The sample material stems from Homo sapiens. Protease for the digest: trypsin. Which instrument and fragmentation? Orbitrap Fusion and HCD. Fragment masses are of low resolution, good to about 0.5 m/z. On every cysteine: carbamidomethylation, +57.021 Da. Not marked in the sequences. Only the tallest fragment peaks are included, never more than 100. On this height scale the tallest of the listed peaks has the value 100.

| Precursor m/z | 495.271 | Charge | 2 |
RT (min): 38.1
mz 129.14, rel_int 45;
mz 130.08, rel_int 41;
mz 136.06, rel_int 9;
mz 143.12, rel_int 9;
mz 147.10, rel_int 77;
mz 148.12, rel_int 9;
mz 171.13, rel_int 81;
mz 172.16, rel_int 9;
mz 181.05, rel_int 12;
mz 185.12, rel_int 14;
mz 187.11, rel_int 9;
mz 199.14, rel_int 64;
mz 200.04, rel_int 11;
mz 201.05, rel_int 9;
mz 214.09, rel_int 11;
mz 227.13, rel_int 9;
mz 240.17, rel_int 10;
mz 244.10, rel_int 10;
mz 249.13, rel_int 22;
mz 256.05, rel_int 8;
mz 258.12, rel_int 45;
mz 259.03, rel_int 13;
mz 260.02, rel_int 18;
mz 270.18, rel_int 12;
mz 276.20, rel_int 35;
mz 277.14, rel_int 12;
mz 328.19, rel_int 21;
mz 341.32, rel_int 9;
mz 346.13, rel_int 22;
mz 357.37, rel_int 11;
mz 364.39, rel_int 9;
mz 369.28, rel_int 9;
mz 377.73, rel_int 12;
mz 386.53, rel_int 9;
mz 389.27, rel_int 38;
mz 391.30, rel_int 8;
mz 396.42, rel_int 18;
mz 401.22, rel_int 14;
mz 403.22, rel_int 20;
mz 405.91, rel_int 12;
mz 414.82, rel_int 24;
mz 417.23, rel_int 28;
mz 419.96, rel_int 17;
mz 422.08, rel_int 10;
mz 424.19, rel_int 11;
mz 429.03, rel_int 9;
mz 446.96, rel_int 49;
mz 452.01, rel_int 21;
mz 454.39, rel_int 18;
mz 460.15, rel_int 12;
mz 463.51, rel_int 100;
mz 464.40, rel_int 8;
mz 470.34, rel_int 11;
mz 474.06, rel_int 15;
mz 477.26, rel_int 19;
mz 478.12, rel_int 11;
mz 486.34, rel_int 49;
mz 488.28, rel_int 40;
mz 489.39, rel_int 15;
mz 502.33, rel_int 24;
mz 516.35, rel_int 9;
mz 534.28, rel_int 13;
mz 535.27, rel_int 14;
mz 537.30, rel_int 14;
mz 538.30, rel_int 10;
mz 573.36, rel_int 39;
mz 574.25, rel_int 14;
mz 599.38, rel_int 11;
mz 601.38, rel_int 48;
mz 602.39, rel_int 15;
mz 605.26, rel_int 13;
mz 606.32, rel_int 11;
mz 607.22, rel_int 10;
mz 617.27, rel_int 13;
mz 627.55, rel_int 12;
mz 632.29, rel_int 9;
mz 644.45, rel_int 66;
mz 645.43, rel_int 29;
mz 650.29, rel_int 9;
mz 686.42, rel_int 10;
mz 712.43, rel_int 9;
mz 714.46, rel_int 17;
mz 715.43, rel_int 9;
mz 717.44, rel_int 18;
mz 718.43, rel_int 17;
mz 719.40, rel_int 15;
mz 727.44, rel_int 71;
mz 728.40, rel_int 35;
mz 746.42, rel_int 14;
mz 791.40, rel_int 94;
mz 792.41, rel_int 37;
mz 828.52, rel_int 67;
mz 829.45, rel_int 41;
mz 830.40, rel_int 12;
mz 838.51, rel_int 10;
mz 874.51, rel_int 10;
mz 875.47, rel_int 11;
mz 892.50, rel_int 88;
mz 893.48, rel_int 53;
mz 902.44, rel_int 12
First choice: PTM(+15.99)AALLEK [high, 99%]
Molecular formula: C43H76N10O14S; Monoisotopic mass: 988.5263 Da; Explained intensity: 50%; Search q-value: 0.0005; From protein: Leucine-rich repeat-containing protein 7 (LRRC7, Q96NW7); Position in protein: 1222-1230; Organism: Homo sapiens; Neutral mass: 988.527 Da; Residues whose order the peaks leave open: none
Assignments: 129.14 = y1-H2O, 147.10 = y1, 171.13 = a2, 181.05 = b2-H2O, 199.14 = b2, 276.20 = y2, 328.19 = b3-H2O, 346.13 = b3, 389.27 = y3, 396.42 = y7^2, 417.23 = b4, 446.96 = y8^2, 486.34 = p-H2O^2, 488.28 = b5, 489.39 = b5+i, 502.33 = y4, 573.36 = y5, 574.25 = y5+i, 601.38 = b6, 602.39 = b6+i, 644.45 = y6, 645.43 = y6+i, 714.46 = b7, 715.43 = b7+i, 791.40 = y7, 792.41 = y7+i, 874.51 = y8-H2O, 875.47 = y8-NH3, 892.50 = y8, 893.48 = y8+i